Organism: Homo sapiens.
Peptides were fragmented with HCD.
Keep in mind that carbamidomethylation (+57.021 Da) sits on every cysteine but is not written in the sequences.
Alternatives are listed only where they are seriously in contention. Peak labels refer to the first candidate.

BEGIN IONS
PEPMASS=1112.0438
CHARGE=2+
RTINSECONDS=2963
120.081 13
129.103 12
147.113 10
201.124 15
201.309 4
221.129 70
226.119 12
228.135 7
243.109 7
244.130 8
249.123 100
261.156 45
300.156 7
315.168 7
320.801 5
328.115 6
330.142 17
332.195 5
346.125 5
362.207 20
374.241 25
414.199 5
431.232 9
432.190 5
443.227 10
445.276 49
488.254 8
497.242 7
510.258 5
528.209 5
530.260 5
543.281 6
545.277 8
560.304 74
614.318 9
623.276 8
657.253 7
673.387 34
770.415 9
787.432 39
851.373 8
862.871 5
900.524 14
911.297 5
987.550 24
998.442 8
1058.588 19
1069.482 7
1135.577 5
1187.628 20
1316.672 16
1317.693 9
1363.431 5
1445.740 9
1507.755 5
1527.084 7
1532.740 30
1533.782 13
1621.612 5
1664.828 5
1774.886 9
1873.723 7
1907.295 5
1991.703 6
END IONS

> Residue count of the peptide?
Peptide length = 21 residues.

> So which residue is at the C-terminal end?
Lysine [K].

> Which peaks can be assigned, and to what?
147.113,y1+
261.156,y2+
374.241,y3+
445.276,y4+
560.304,y5+
673.387,y6+
787.432,y7+
900.524,y8+
987.550,y9+
1058.588,y10+
1187.628,y11+
1316.672,y12+
1532.740,y14+
249.123,b2+
362.207,b3+
129.103,y1-H2O+
244.130,y2-NH3+
543.281,y5-NH3+
431.232,b4-H2O+
488.254,b5-H2O+
545.277,b6-H2O+
221.129,a2+
201.124,LS internal
228.135,IN internal
243.109,GGQ internal
300.156,LN[Deamidated]A internal
315.168,SIN internal
328.115,SEE-H2O internal
330.142,SGGQ internal
346.125,SEE internal
414.199,NLN[Deamidated]A internal
120.081,F immonium

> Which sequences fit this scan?
TFLSGGQSEEEASINLN[Deamidated]AINK - 0.99

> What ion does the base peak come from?
m/z 249.123 is labelled b2+, which refers to the first 2 residues (TF), charge 1+.